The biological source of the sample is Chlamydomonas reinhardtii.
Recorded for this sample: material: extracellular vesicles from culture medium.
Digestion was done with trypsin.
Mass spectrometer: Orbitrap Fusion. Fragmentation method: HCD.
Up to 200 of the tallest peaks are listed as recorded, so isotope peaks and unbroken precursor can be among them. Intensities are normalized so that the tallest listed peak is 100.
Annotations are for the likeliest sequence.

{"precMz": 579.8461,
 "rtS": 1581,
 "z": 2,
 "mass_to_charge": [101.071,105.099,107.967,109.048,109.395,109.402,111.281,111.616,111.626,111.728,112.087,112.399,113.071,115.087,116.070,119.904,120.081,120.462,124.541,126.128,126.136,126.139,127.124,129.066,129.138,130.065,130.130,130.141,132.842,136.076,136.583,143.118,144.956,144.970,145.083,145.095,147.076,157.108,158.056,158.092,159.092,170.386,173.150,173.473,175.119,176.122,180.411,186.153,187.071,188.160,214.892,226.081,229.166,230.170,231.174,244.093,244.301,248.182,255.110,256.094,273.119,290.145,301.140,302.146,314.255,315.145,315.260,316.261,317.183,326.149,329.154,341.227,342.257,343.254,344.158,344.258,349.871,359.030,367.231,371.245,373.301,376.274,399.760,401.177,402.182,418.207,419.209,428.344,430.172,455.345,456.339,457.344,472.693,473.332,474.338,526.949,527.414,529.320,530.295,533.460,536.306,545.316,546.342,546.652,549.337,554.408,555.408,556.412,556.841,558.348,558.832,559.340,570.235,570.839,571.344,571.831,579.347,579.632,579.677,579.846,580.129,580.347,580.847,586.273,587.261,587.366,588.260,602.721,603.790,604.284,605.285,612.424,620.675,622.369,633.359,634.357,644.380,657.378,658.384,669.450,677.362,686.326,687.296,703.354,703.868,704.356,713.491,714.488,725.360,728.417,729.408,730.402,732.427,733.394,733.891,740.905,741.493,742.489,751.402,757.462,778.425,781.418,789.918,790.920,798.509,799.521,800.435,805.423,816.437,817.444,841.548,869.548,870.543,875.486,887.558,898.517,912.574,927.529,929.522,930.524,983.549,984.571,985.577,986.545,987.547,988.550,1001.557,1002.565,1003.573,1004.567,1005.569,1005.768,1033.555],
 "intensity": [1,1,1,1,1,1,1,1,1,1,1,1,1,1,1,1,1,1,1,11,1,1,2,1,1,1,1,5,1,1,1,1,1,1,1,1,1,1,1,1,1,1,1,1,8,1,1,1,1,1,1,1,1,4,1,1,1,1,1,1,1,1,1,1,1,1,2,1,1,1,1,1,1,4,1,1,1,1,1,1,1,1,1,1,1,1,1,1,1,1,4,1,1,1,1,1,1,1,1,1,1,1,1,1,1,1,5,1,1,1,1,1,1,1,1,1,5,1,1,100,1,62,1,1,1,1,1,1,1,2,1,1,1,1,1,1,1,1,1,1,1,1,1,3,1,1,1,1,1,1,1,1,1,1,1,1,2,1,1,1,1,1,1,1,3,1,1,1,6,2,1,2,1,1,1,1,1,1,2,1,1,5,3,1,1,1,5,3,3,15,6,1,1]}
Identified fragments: 175.119: y1 +R | 290.145: y2 +D | 418.207: y4 +GA | 604.284: y5 +W | 703.354: y6 +V | 816.437: y7 +I | 343.254: b1 +[+229.1629]-L | 456.339: b2 +I | 555.408: b3 +V | 741.493: b4 +W | 798.509: b5 +G | 869.548: b6 +A | 984.571: b7 +D | 157.108: y1-H2O | 158.092: y1-NH3 | 273.119: y2-NH3 | 344.158: y3-NH3 | 401.177: y4-NH3 | 586.273: y5-H2O | 587.261: y5-NH3 | 686.326: y6-NH3 | 315.260: a1 | 428.344: a2 | 527.414: a3 | 713.491: a4 | 841.548: a6 | 570.839: parent-H2O++ | 579.846: parent++ | 101.071: internal GA-CO | 129.066: internal GA | 187.071: internal AD | 244.093: internal GAD | 315.145: internal WGA | 430.172: internal WGAD | 112.087: immonium R-NH3 | 159.092: immonium W | 230.170: tag ion | 126.128: reporter | 126.136: reporter | 127.124: reporter | 129.138: reporter | 130.130: reporter | 130.141: reporter | 176.122: y1 13C | 231.174: tag ion 13C | 316.261: a1 13C | 344.258: b1 13C | 402.182: y4-NH3 13C | 419.209: y4 13C | 457.344: b2 13C | 556.412: b3 13C | 571.344: parent-H2O++ 13C | 580.347: parent++ 13C | 580.847: parent++ 13C2 | 588.260: y5-NH3 13C | 605.285: y5 13C | 704.356: y6 13C | 714.488: a4 13C | 817.444: y7 13C | 985.577: b7 13C
Possible identities:
#1 [+229.1629]-LIVWGADR [0.99]
Matched intensity: 78%
Cleavages seen: 7 of 7
Order not shown by the fragments: none